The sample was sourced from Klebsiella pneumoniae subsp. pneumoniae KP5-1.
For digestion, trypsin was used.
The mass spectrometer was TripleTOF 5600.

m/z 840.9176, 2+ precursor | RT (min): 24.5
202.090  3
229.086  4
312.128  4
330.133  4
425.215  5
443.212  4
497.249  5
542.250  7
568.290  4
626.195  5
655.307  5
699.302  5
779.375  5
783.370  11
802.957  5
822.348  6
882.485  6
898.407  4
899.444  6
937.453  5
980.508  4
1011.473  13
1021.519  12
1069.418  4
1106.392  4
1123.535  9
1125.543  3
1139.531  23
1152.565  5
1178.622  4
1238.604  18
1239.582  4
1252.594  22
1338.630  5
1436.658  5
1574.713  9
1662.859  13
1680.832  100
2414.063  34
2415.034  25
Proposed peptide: NNTLVQEVQSAQHGR, confident
Modifications: none
Calculated monoisotopic mass: 1679.8339 Da
Precursor mass error: -7.9 ppm
Bond coverage: 9 of 14
Protein: Cell division protein ZapB (zapB, A6TFR0)
Location: 36-50
Neutral mass: 1679.821 Da
Assigned peaks: b_2 229.086 | b_3-H2O 312.128 | b_3 330.133 | b_4-H2O 425.215 | b_4 443.212 | y_4 497.249 | y_5 568.290 | y_6 655.307 | y_7 783.370 | y_9 1011.473 | y_10 1139.531 | y_11 1238.604